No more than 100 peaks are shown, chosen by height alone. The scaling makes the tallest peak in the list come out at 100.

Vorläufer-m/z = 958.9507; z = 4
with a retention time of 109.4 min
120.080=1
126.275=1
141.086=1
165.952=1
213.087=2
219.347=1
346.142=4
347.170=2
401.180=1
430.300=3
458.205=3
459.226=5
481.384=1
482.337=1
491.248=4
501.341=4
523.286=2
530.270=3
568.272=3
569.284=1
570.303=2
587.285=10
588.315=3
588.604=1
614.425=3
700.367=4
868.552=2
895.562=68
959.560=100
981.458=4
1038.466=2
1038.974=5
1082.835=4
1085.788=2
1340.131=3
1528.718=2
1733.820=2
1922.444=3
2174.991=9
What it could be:
1. QAFAGLPDLNQC[Carbamidomethyl]ETLVDYGNVYHDHEELIDTQK | 60%
Measured neutral mass: 3831.774 Da
Interpreted peaks:
2174.991  y18+
491.248  y4+
458.205  b5-NH3+
588.315  b6+
570.303  b6-H2O+
347.170  b3+
1038.466  y17++
401.180  b4-NH3+
120.080  Imm-F

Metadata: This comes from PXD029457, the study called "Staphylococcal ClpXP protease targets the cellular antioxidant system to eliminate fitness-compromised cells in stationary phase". Organism(s): Staphylococcus aureus. Protease: trypsin. Measurements were performed with Orbitrap Fusion Lumos as the instrument.